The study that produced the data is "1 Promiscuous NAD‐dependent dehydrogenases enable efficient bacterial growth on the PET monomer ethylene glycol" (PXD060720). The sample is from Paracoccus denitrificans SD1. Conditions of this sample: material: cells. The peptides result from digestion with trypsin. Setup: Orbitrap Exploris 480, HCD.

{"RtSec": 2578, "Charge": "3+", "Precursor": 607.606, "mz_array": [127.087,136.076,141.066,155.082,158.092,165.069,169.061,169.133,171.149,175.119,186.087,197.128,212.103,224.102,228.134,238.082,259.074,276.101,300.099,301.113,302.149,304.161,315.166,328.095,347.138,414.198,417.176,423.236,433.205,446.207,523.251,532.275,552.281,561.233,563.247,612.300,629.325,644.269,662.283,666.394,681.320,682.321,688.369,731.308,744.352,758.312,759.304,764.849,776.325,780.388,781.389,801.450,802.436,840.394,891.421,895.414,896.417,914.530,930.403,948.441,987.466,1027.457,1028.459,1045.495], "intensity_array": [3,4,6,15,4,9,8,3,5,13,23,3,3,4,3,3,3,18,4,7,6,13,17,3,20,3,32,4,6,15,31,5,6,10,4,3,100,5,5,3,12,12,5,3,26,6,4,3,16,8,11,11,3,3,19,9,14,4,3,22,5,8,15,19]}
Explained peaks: y1 +R 175.119; y2 +E 304.161; y3 +E 433.205; y4 +V 532.275; y5 +P 629.325; y5^2 315.166; y6 +D 744.352; y7 +F 891.421; y8 +G 948.441; y9 +P 1045.495; y9^2 523.251; b2 +M[Oxidation]Q 276.101; b3 +A 347.138; b4 +V 446.207; b5 +D 561.233; b6 +T 662.283; b7 +N 776.325; b9 +PG 930.403; y1-NH3 158.092; y5-NH3 612.300; y9-NH3 1028.459; y14-NH3^2 764.849; b2-CH4SO 212.103; b2-NH3 259.074; b6-H2O 644.269; b7-H2O 758.312; b7-NH3 759.304; internal-PG-CO 127.087; internal-PG 155.082; internal-PV-CO 169.133; internal-PV 197.128; internal-PGF 302.149; internal-QAVD 414.198; internal-PGFD 417.176
Proposed peptide: M[Oxidation]QAVDTNPGFDPVEER, confident
Mods: oxidation on M1; Formula: C76H117N21O29S; Calculated mass: 1819.8047 Da; Protein: Uracil-xanthine permease (Pden_3917, A1B8Y9); Position in protein: 1-16; Precursor neutral mass: 1819.796 Da; Order taken from the database: M1-Q2